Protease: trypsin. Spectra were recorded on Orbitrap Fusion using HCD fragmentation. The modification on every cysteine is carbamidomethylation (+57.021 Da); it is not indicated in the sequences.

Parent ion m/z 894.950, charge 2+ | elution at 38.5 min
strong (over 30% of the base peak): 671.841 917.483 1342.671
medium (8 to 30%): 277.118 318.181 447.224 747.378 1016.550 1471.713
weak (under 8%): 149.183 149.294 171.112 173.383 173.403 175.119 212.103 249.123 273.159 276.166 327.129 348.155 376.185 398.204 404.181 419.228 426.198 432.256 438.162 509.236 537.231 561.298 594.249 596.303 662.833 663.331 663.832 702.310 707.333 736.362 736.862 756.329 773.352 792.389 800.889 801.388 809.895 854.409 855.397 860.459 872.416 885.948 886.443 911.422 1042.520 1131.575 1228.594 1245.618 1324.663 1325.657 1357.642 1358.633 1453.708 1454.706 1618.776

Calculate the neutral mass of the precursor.
Take the m/z, subtract 1.00728, multiply what remains by 2, and you get 1787.885 Da.

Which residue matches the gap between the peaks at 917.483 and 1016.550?
The spacing comes out at 99.067. That corresponds to valine (V), residue mass 99.068.

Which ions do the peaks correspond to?
y1 (175.119), y2 (276.166), y4 (432.256), y5 (561.298), y6 (747.378), y7 (860.459), y8 (917.483), y9 (1016.550), y10 (1131.575), y11 (1245.618), y12 (1342.671), y12 2+ (671.841), y13 (1471.713), y13 2+ (736.362), y14 (1618.776), y14 2+ (809.895), b2 (171.112), b3 (318.181), b4 (447.224), b7 (773.352), b8 (872.416), b10 (1042.520), b11 (1228.594), b12 (1357.642), y12-H2O (1324.663), y12-NH3 (1325.657), y12-H2O 2+ (662.833), y12-NH3 2+ (663.331), y13-H2O (1453.708), y14-H2O 2+ (800.889), y14-NH3 2+ (801.388), b8-H2O (854.409), b9-H2O (911.422), a4 (419.228), prec-H2O 2+ (885.948), prec-NH3 2+ (886.443), internal PN (212.103), internal FE-CO (249.123), internal FE (277.118), internal PND (327.129), internal VFE (376.185), internal PNDV (426.198), internal PNDVGL (596.303), y12-NH3 2+ isotope (663.832), y13 2+ isotope (736.862), y13-H2O isotope (1454.706)

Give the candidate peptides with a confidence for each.
AVFEPNDVGLWEGVTR
Estimated probability: 99%

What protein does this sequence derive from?
Phage tail sheath protein (FEAC_28460, A0A0D8FR14), residues 436 to 451.

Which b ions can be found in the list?
b2, b3, b4, b7, b8, b10, b11 and b12.

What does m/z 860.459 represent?
m/z 860.459: y7, the last 7 residues (LWEGVTR), charge 1+.